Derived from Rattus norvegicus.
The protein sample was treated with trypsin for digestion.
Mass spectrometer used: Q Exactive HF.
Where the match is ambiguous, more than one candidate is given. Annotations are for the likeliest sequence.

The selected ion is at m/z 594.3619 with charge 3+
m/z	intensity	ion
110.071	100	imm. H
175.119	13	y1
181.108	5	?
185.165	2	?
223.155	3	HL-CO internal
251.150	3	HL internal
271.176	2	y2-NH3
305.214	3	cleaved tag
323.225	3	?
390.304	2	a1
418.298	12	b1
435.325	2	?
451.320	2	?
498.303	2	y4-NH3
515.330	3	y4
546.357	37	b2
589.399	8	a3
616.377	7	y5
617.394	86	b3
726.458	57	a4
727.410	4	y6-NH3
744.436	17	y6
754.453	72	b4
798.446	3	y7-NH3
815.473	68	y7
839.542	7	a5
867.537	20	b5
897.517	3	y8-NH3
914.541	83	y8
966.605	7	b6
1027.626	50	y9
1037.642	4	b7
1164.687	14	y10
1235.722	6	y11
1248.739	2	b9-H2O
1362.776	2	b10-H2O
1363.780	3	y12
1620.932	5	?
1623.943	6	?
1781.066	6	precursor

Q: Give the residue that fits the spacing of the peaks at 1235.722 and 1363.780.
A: The residue mass of glutamine (Q) is 128.059, which matches the gap of 128.058.

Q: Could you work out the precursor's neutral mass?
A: 1780.064 Da, which is the difference m/z − 1.00728 multiplied by 3.

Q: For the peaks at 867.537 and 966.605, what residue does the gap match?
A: Gap 99.068: valine (V), residue mass 99.068.

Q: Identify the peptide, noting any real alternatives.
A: [+304.2071]-LQAHLVAQTNLLR
P(correct): 99%

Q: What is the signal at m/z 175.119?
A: Peak m/z 175.119 -> y1: the last residue (R), charge 1+.

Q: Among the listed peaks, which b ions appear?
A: b1, b2, b3, b4, b5, b6 and b7.